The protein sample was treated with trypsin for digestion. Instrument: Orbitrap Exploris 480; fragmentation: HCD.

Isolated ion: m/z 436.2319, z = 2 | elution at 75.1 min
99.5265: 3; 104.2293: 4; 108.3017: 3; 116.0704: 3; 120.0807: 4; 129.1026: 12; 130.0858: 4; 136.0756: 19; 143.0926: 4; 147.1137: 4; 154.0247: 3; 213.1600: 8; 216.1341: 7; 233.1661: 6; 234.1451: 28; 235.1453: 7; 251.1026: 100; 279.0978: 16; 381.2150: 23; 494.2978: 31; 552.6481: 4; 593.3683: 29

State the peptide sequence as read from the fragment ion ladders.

Precursor record: m/z 436.2319 | charge 2+ | neutral mass 870.449 Da.

y fragments, read from the C-terminus, starting with one water and one proton (19.018):
y1 147.1137: +128.0959 = K
y2 234.1451: +87.0314 = S
y3 381.2150: +147.0699 = F
y4 494.2978: +113.0828 = L/I
y5 593.3683: +99.0705 = V
Beyond the last y ion, up to the whole peptide (MH+): 278.09 = a gap that fits D + Y, or M + M(+15.99) (order open)

What the steps support is [gap 278.09]VLFSK; they leave the rest open. Mass does not tell L from I, so L stands for either.

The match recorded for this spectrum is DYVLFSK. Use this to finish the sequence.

- DY: calculated 278.090, observed 278.09
The whole peptide comes to 870.449 Da, against 870.449 measured.

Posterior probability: 0.99
Labelled peaks:
251.1026,a2+
494.2978,y4+
593.3683,y5+
234.1451,y2+
381.2150,y3+
136.0756,Y immonium
279.0978,b2+
129.1026,y1-H2O+
213.1600,internal VL
216.1341,y2-H2O+
120.0807,F immonium
130.0858,y1-NH3+
147.1137,y1+